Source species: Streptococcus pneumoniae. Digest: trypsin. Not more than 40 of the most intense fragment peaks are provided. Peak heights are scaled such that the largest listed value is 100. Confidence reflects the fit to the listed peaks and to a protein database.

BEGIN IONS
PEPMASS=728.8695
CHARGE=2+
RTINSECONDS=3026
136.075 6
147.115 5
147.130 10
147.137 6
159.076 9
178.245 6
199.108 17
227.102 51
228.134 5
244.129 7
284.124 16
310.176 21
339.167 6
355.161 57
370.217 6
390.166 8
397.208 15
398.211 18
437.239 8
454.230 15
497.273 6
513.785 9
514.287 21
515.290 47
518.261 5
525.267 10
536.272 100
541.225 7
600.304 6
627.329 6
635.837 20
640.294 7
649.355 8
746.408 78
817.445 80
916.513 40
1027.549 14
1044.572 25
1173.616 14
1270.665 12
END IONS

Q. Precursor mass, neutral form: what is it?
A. Take the m/z, subtract 1.00728, multiply what remains by 2, and you get 1455.724 Da.

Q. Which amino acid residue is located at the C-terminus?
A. Lysine (K)

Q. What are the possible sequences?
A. GEPEQVAPLPEYK, probability 99%

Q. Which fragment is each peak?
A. 147.115 is y1, 310.176 is y2, 536.272 is y4, 649.355 is y5, 746.408 is y6, 817.445 is y7, 916.513 is y8, 1044.572 is y9, 1173.616 is y10, 1270.665 is y11, 635.837 is y11^2, 284.124 is b3, 541.225 is b5, 640.294 is b6, 518.261 is y4-H2O, 1027.549 is y9-NH3, 513.785 is y9-H2O^2, 627.329 is y11-NH3^2, 159.076 is a2, 199.108 is internal EP-CO, 227.102 is internal EP, 228.134 is internal QV, 355.161 is internal PEQ, 390.166 is internal PEY, 437.239 is internal PLPE, 454.230 is internal PEQV, 525.267 is internal PEQVA, 600.304 is internal PLPEY, 136.075 is Y immonium

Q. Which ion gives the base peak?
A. The identity of the m/z 536.272 peak is y4: the last 4 residues (PEYK), charge 1+.

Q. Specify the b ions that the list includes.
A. b3, b5 and b6.

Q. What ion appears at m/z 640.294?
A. The m/z 640.294 peak is b6, meaning the first 6 residues (GEPEQV), charge 1+.

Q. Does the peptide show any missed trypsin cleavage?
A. No site was missed.